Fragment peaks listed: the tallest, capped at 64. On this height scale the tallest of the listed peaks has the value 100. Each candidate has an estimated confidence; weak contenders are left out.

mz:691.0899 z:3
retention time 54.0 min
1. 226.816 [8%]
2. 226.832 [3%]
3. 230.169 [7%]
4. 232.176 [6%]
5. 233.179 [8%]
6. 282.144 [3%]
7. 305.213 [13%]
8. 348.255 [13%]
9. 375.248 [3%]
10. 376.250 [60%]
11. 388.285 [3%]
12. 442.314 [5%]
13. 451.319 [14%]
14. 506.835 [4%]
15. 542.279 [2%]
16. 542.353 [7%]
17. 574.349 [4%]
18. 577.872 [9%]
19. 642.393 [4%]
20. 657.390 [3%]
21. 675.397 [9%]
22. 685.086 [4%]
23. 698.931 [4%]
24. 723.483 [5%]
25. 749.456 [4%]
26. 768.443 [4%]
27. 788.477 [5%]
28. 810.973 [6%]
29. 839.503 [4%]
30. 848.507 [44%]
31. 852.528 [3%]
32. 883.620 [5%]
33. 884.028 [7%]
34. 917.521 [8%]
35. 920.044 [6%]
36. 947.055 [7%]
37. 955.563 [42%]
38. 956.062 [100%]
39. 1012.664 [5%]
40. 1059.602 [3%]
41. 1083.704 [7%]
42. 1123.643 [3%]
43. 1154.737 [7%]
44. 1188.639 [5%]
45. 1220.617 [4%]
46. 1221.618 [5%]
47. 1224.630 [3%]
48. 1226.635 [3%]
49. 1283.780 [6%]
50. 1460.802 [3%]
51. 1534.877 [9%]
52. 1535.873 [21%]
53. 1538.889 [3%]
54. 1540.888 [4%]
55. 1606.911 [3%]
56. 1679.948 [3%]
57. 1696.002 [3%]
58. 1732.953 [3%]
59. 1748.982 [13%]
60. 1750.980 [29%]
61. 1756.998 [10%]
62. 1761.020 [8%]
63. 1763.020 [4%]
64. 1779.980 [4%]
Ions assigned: 305.213 -> cleaved tag, 348.255 -> a1, 376.250 -> b1, 442.314 -> y2^2+, 451.319 -> y1, 506.835 -> y3^2+, 542.279 -> PTTLE internal, 542.353 -> y4^2+, 574.349 -> b3, 577.872 -> y5^2+, 642.393 -> y6^2+, 657.390 -> b4-H2O, 675.397 -> b4, 685.086 -> parent-H2O^3+, 698.931 -> y7^2+, 749.456 -> y8^2+, 788.477 -> b5, 810.973 -> b10^2+, 839.503 -> y10-H2O^2+, 848.507 -> y10^2+, 883.620 -> y2, 917.521 -> b6, 1012.664 -> y3, 1059.602 -> b8, 1083.704 -> y4, 1154.737 -> y5, 1188.639 -> b9, 1283.780 -> y6, 1696.002 -> y10
First choice: [TMTpro]-APTTLEAAEK[TMTpro]K[TMTpro]
Assignment confidence: confident
Mods: a TMTpro tag on the N-terminus, a TMTpro tag on K10 and a TMTpro tag on K11; Calculated monoisotopic mass: 2070.2506 Da; From protein: A rare lipoprotein A (rlpA, Q6MI39); Residues: 164-174; Measured neutral mass: 2070.248 Da

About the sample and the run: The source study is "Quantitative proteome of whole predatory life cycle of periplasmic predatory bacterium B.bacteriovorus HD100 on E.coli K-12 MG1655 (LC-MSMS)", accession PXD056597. The sample under study is from Bdellovibrio bacteriovorus HD100. Conditions of this sample: strain: HD100 and K-12 MG1655; material: cell pellet; genotype: wild type; medium: Ca/HEPES buffer. Digestion enzyme: trypsin. Analysis was carried out on Orbitrap Fusion Lumos.